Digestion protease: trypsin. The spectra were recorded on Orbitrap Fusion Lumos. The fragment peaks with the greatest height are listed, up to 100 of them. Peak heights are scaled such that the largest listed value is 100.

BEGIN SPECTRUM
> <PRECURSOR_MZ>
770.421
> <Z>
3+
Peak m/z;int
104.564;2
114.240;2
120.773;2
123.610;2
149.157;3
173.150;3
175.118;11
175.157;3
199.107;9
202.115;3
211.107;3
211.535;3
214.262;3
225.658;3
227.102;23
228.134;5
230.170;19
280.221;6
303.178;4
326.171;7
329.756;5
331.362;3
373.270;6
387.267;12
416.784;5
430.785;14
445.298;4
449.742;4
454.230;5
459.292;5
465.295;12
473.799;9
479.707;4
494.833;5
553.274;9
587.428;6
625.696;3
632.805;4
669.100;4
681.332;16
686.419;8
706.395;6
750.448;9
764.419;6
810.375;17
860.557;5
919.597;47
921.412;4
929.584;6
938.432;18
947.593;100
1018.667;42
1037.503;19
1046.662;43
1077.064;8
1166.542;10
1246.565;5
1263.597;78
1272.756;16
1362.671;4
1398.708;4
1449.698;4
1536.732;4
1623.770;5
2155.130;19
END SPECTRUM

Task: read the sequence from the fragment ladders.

The precursor at m/z 770.421, charge 3+, has a neutral mass of 2308.241 Da.

Beginning at water plus a proton (19.018), read the y ions from the C-terminus:
y1 175.118: +156.100 = R
y2 303.178: +128.060 = Q
y4 553.274: +250.096 = a gap, perhaps C + F, or S + Y
y5 681.332: +128.058 = Q
y6 810.375: +129.043 = E
y7 938.432: +128.057 = Q
y8 1037.503: +99.071 = V
y9 1166.542: +129.039 = E
y10 1263.597: +97.055 = P
y11 1362.671: +99.074 = V
y12 1449.698: +87.027 = S
y13 1536.732: +87.034 = S
y14 1623.770: +87.038 = S
MH+ - last y ion: 685.48 = a gap, perhaps K(+229.16) + V, after taking off the terminal +229.16

b ions: N-terminus first, starting mass one proton (1.007):
b1 587.428: +586.421 = K(+229.16) with the terminal +229.16
b 860.557: +273.129 = a gap, perhaps S + W
b 947.593: +87.036 = S
b 1046.662: +99.069 = V
b 1272.756: +226.094 = a gap, perhaps E + P

Across the two ladders, b 587.428 to the complement of y 1623.770: 99.06 = V

Partial sequence: (tmt)-K(tmt)VSSSVPEVQEQ[250.096]QR.

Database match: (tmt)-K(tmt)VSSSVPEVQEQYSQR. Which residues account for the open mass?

YS accounts for the 250.096 gap (calc. 250.095).
Whole peptide: calculated 2308.243 Da, measured 2308.241.

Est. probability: 0.99
Peak assignments: y1 175.12, int. PE-CO 199.11, int. PE 227.10, int. VQ 228.13, whole tag 230.17, y2 303.18, int. VPE 326.17, b3^2 387.27, b4^2 430.79, int. PEVQ 454.23, b5-H2O^2 465.30, y4 553.27, b1 587.43, y5 681.33, b9^2 686.42, b10^2 750.45, p-H2O^3 764.42, y6 810.38, b4 860.56, a5 919.60, y7-NH3 921.41, b5-H2O 929.58, y7 938.43, b5 947.59, a6 1018.67, y8 1037.50, b6 1046.66, y9 1166.54, y10-NH3 1246.57, y10 1263.60, b8 1272.76, y11 1362.67, y12 1449.70, y13 1536.73, y14 1623.77